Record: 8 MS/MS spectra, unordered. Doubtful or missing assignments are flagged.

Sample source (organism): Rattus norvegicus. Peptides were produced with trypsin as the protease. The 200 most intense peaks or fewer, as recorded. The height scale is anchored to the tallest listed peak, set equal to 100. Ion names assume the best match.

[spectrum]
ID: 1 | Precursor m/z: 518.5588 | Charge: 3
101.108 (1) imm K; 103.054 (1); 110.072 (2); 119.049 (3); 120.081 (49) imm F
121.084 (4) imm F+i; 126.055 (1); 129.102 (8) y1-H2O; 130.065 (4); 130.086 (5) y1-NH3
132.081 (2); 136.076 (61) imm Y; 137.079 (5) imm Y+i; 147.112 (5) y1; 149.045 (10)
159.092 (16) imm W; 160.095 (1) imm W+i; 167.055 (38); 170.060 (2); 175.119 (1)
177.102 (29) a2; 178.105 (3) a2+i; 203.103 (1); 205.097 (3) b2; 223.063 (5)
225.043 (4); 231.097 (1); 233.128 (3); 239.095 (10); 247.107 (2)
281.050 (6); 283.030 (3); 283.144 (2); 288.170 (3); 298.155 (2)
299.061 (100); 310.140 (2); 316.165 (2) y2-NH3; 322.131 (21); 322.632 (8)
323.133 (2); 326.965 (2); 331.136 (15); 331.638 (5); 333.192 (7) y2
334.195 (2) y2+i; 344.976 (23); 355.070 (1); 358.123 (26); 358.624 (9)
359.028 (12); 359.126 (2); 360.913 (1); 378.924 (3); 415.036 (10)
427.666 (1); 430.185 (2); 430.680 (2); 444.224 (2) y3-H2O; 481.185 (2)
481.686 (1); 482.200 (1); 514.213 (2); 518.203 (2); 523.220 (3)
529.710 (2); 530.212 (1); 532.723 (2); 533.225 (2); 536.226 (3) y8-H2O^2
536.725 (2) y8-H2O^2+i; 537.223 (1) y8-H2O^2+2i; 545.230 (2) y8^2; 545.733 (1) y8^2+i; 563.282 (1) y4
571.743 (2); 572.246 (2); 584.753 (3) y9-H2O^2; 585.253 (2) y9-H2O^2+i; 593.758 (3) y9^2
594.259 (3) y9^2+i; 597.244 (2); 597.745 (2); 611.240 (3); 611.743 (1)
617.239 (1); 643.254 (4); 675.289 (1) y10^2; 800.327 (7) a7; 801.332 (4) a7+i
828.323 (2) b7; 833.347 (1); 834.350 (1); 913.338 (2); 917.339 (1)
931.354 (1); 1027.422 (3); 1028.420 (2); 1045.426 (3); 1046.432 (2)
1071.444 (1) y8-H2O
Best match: GFYPPDIYTEWK + a calcium ion in place of two protons (+37.947 Da) (site open) (0.75)
Precursor neutral mass: 1552.655 Da

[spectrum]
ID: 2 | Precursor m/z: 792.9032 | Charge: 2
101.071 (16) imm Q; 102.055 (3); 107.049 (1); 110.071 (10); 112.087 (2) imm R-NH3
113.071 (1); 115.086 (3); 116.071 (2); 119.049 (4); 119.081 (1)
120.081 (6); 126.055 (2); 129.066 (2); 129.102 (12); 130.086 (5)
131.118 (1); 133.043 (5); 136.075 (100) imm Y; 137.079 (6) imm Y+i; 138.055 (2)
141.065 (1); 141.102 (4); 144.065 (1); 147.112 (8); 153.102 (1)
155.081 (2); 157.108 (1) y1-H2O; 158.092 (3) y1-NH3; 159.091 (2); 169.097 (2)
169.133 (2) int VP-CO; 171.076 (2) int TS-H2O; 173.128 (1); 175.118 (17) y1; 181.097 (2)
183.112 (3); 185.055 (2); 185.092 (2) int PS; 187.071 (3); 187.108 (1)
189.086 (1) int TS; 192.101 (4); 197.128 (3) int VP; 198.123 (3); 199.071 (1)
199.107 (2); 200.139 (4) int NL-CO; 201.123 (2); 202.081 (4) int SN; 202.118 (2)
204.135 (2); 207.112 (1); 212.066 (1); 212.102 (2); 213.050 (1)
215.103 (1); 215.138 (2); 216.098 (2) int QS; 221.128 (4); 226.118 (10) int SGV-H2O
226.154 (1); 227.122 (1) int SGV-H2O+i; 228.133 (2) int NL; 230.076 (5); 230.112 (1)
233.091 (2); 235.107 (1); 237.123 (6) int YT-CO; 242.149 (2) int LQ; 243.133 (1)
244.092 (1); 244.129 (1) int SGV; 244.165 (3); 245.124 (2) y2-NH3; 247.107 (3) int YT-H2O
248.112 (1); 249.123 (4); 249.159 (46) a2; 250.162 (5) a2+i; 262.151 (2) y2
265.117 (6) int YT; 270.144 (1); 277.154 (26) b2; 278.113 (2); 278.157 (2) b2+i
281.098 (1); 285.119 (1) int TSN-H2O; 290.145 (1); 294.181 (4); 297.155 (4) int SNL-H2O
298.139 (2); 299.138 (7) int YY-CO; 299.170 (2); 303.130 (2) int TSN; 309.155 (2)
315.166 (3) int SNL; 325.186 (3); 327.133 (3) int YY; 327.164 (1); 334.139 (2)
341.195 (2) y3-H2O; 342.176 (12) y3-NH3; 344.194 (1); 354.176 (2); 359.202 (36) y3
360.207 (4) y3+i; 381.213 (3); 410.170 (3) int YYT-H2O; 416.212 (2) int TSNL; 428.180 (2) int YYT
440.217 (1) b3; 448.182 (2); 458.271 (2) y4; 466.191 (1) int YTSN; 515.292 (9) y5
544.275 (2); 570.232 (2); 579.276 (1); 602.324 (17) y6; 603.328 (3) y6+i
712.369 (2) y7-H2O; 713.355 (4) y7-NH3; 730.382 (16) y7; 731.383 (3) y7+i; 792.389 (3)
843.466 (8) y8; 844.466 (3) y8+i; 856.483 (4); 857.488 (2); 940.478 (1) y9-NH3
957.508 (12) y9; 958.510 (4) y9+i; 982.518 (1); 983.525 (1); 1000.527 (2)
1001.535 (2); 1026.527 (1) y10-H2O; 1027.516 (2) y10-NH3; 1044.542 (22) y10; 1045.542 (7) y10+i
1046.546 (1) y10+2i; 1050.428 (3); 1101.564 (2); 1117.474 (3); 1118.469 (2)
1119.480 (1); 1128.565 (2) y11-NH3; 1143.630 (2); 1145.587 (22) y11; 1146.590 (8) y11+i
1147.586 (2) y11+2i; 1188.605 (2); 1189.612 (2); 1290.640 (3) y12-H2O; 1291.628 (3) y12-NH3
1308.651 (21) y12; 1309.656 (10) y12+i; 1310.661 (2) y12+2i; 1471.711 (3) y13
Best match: IYYTSNLQSGVPSR (0.99)
Modified residues: none | Theoretical neutral mass: 1583.7944 Da | Precursor error: -1.6 ppm | Explained intensity: 73% | Precursor neutral mass: 1583.792 Da

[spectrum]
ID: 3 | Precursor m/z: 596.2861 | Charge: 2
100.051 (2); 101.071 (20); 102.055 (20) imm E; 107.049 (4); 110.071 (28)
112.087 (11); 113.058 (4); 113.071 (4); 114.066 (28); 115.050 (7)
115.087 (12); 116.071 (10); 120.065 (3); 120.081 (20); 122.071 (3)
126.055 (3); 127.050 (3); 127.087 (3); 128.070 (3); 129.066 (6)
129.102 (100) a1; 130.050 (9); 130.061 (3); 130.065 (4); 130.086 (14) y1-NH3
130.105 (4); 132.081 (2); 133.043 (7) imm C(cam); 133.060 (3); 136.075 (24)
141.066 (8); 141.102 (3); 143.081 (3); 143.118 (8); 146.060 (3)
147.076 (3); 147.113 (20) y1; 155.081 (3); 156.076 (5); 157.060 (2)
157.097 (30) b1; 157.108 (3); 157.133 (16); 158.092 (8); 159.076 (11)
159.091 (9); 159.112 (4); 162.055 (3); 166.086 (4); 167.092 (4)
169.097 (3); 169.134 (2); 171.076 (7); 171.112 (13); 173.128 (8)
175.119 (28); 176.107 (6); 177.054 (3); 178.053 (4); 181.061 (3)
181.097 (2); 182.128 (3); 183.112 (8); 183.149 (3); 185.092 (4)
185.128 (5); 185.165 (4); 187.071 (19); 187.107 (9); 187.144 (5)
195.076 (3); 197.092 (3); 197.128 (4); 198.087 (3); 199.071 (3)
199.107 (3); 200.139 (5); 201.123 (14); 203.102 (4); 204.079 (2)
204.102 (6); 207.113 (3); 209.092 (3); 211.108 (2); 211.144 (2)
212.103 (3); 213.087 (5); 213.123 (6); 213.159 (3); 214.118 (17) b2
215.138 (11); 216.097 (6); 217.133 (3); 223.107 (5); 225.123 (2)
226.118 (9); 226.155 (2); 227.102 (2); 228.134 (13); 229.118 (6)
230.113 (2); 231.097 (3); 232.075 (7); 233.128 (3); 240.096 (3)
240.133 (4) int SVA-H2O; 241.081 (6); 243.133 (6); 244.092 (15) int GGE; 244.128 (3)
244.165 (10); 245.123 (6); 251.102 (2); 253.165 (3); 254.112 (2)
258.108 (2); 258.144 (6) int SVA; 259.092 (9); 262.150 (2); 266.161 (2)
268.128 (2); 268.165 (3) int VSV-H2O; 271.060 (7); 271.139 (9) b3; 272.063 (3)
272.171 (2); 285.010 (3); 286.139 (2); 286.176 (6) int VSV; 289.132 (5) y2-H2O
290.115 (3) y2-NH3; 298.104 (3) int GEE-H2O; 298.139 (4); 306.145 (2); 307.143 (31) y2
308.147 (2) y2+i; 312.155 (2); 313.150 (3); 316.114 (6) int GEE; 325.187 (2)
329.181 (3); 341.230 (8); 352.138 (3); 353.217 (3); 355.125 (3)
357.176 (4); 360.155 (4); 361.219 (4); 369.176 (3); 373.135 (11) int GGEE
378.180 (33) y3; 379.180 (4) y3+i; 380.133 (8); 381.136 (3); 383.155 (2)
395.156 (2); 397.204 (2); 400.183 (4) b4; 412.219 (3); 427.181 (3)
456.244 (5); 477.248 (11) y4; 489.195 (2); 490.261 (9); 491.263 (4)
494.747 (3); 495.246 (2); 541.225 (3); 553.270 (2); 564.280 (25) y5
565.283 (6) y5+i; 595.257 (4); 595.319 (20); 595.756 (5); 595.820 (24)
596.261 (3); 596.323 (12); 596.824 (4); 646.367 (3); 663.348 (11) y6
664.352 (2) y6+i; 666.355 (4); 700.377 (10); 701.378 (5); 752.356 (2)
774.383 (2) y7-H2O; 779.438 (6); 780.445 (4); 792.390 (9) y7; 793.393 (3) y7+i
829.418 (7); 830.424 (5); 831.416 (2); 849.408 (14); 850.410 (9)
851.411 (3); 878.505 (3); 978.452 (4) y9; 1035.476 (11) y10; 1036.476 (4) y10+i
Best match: [+43.0058]-LGGEEVSVAC[+57.0215]K (0.90)
Modified residues: carbamylation on the N-terminus and carbamidomethylation on C10 | Theoretical neutral mass: 1190.5601 Da | Precursor error: -2.1 ppm | Explained intensity: 32% | Precursor neutral mass: 1190.558 Da

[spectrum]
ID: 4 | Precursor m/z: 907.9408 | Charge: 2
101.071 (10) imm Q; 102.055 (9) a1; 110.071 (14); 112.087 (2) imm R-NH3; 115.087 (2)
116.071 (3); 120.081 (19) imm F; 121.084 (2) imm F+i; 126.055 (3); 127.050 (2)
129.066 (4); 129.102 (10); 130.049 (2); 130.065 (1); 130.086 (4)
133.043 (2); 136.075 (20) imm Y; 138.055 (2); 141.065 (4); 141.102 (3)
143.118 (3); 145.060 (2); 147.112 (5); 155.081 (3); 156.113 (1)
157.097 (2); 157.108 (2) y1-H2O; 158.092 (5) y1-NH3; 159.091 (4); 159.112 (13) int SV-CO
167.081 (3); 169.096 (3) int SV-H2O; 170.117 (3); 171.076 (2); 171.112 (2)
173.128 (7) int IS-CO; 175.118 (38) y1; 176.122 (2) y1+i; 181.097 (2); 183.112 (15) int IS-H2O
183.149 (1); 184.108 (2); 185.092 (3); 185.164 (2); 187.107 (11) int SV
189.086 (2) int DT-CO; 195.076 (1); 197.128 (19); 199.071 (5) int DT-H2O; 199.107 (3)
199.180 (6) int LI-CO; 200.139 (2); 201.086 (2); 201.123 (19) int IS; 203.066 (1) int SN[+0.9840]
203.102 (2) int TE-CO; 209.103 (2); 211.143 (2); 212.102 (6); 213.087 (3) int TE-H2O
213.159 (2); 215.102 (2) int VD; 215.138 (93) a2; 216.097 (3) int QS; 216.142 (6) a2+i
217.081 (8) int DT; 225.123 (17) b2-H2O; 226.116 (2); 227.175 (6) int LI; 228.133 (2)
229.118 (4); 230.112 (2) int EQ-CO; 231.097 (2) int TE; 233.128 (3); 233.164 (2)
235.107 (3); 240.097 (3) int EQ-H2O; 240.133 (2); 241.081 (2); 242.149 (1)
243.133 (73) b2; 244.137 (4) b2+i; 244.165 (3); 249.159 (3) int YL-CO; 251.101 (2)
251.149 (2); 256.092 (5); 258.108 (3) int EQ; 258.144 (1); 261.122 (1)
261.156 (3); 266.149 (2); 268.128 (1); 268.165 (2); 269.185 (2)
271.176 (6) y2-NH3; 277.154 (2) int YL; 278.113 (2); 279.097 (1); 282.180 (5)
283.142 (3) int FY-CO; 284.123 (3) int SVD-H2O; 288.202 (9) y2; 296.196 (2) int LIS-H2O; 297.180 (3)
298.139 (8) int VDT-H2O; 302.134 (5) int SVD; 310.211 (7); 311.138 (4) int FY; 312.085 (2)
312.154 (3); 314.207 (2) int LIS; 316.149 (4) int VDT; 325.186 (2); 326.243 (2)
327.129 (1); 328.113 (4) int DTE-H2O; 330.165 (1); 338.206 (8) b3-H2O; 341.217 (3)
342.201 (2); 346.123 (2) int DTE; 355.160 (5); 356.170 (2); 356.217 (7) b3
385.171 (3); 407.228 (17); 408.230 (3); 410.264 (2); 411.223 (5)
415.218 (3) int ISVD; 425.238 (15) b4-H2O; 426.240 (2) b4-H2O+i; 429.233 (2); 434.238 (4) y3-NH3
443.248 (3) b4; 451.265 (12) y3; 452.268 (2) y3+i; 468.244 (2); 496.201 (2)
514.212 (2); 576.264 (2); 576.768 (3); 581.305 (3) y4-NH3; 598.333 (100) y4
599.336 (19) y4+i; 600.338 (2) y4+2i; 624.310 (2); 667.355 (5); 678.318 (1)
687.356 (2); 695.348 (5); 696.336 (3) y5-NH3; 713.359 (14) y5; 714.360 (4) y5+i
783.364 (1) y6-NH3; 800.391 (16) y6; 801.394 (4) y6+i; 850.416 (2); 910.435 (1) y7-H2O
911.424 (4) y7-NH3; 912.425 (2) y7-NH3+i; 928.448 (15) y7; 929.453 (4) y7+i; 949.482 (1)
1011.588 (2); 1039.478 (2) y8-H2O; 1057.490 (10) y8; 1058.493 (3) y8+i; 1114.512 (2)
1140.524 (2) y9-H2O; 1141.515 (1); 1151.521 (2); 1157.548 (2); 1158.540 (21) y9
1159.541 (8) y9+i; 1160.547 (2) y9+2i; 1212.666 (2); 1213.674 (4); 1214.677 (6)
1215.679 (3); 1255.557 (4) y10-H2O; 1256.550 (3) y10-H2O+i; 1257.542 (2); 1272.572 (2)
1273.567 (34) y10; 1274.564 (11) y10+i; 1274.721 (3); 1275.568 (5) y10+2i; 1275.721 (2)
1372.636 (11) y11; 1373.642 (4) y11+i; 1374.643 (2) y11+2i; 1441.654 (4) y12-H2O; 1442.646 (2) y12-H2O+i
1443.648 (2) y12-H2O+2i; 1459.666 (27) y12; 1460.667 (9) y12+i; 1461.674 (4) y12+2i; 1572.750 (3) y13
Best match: ELISVDTEQSN[+0.9840]FYLR (0.99)
Modified residues: deamidation on N11 | Theoretical neutral mass: 1813.8734 Da | Precursor error: -3.5 ppm | Explained intensity: 74% | Precursor neutral mass: 1813.867 Da

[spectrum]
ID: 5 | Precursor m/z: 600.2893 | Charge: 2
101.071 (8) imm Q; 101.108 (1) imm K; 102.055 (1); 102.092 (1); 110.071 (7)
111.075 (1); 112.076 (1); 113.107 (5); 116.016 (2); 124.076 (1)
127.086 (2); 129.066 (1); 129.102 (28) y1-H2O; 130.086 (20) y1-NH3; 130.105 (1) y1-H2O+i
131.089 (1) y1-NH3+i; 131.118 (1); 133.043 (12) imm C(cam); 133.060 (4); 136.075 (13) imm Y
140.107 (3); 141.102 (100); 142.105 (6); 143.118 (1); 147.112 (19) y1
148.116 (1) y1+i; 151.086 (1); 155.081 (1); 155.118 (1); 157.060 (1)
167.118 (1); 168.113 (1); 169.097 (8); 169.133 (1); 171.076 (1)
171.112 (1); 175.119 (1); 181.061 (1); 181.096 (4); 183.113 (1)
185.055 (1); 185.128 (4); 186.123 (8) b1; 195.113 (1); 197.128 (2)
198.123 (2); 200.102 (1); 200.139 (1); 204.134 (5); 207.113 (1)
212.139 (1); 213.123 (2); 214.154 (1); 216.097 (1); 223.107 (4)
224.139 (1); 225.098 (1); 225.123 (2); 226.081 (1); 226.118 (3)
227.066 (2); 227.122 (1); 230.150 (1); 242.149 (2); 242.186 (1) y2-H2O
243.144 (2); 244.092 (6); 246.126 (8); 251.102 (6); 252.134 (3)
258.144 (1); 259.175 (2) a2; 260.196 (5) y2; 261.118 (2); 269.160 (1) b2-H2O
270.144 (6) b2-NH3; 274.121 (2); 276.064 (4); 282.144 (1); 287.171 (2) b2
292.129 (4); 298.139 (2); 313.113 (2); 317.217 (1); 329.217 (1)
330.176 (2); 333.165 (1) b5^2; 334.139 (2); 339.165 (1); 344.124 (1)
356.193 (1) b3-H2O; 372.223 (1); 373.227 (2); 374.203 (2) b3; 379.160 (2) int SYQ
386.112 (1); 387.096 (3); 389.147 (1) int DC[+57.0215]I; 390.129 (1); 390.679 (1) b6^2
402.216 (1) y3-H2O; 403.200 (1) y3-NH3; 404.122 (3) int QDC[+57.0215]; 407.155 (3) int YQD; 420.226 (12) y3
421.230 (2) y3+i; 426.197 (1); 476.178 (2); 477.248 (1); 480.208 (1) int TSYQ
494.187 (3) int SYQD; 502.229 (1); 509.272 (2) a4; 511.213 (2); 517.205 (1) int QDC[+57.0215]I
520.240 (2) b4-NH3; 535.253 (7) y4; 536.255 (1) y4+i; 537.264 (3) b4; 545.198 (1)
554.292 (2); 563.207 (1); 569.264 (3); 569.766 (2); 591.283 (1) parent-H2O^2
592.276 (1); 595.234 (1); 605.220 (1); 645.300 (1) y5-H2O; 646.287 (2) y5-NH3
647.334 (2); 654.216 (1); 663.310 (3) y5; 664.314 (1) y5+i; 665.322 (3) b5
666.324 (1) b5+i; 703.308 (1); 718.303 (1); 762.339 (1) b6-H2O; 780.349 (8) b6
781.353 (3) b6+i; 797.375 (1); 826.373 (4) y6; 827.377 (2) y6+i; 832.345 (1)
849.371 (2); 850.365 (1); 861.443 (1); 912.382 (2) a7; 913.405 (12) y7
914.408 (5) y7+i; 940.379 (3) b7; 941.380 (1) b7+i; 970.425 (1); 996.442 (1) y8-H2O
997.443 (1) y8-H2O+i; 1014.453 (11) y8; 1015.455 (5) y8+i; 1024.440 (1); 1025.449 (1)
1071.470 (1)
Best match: [+57.0215]-KTSYQDC[+57.0215]IK (0.80); else K[+57.0215]TSYQDC[+57.0215]IK (0.05)
These differ only in where the modification sits.
Precursor neutral mass: 1198.564 Da

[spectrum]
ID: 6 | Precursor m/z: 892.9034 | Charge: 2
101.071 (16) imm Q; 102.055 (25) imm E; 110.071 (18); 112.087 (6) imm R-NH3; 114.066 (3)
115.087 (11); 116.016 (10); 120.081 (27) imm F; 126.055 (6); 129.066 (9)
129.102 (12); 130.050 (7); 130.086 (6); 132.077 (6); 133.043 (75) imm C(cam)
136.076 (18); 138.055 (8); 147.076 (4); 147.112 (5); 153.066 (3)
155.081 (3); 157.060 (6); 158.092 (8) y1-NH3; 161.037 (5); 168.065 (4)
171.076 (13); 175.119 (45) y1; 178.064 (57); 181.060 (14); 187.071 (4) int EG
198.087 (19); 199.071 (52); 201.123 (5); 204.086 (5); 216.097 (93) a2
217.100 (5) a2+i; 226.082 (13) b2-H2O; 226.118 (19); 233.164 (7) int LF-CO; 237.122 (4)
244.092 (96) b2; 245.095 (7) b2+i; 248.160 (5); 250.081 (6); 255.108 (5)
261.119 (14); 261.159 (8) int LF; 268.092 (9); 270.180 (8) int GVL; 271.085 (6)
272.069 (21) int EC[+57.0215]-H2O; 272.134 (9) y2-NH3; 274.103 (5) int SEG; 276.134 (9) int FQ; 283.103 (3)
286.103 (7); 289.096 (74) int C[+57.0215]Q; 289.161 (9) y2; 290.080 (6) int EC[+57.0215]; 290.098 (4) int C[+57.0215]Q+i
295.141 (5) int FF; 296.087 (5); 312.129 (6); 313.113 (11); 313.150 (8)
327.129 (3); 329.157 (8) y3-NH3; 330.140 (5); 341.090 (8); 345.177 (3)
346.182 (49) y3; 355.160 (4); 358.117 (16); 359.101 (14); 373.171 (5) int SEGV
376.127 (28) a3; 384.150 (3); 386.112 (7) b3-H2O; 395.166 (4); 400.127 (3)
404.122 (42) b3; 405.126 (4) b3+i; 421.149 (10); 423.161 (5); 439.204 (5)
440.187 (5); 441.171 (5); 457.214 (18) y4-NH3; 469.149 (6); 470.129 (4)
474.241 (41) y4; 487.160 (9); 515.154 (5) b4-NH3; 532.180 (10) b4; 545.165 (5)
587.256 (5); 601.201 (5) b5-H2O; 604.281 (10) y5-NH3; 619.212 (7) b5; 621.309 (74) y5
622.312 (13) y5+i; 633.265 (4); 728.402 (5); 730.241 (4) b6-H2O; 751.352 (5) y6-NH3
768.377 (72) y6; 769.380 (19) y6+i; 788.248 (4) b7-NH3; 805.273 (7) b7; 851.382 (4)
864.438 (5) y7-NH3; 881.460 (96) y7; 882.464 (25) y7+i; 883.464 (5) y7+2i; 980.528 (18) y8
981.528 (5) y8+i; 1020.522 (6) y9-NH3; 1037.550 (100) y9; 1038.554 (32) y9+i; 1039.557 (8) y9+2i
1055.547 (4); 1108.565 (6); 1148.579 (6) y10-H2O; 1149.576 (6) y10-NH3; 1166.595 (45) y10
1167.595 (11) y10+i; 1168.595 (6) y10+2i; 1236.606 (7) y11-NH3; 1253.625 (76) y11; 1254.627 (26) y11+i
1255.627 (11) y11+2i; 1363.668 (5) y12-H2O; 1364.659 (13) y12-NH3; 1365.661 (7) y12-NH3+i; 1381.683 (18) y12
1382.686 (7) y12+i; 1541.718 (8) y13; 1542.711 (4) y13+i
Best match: [+57.0215]-GEC[+57.0215]QSEGVLFFQGNR (0.55); else GE[+57.0215]C[+57.0215]QSEGVLFFQGNR (0.15)
These differ only in where the modification sits.
Precursor neutral mass: 1783.792 Da

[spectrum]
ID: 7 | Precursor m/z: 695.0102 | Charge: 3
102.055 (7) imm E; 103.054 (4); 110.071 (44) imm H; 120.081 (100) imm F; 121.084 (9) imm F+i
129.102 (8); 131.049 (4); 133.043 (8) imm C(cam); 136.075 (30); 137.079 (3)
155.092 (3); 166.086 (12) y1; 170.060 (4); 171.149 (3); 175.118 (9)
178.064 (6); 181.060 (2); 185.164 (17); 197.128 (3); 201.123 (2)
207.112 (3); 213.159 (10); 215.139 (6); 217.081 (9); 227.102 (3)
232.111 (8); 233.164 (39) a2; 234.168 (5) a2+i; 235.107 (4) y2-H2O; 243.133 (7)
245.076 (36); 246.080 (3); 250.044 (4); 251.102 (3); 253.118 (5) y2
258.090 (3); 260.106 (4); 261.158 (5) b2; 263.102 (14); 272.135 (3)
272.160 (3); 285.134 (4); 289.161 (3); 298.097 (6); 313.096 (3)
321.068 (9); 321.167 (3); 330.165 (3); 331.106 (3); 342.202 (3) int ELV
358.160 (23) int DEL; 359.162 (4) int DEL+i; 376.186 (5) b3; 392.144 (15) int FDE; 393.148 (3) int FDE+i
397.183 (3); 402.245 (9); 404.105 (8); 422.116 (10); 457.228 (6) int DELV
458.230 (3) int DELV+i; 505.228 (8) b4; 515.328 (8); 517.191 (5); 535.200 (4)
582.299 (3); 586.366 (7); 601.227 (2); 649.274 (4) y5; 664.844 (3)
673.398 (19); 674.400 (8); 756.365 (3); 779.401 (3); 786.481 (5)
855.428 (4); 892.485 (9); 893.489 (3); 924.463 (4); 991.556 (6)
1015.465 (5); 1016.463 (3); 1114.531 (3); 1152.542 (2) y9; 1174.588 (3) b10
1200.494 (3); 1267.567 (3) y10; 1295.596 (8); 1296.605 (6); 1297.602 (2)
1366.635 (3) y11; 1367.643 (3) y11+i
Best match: LFDELVVDKDLFHC[+57.0215]VSF (0.95)
Modified residues: carbamidomethylation on C14 | Theoretical neutral mass: 2082.0132 Da | Precursor error: -2.1 ppm | Explained intensity: 45% | Precursor neutral mass: 2082.009 Da

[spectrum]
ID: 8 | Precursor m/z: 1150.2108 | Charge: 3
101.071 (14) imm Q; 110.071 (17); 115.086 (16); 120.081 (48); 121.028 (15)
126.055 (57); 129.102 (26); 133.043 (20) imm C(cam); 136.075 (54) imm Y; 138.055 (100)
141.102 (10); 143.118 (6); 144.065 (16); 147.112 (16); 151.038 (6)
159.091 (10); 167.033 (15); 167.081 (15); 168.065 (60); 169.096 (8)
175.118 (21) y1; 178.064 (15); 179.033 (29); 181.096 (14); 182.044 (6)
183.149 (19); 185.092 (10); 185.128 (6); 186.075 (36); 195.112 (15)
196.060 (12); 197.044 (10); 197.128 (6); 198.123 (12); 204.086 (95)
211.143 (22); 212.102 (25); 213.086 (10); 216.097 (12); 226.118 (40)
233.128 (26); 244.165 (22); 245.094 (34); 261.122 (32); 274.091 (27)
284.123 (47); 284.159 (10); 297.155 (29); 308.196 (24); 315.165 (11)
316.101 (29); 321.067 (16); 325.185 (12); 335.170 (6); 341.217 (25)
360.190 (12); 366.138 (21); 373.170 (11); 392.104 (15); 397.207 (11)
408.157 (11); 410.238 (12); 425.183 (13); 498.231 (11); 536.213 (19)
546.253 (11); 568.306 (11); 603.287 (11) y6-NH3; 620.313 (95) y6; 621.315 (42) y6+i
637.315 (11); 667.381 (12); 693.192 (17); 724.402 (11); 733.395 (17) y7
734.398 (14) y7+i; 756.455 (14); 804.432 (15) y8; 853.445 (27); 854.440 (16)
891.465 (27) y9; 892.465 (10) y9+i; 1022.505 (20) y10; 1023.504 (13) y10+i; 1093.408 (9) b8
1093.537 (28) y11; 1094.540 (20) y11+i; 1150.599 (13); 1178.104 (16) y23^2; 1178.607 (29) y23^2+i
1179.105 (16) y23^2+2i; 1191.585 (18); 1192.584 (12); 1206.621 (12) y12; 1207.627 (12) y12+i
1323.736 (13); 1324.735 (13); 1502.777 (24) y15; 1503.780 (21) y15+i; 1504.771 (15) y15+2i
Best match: YC[+57.0215]PM[+15.9949]YQAYPPLPYVGEPQALAMSAIPGAGYR isolated at M+1 (0.90)
Modified residues: carbamidomethylation on C2 and oxidation on M4 | Theoretical neutral mass: 3446.6138 Da | Explained intensity: 27% | Precursor neutral mass: 3447.611 Da (M+1 peak)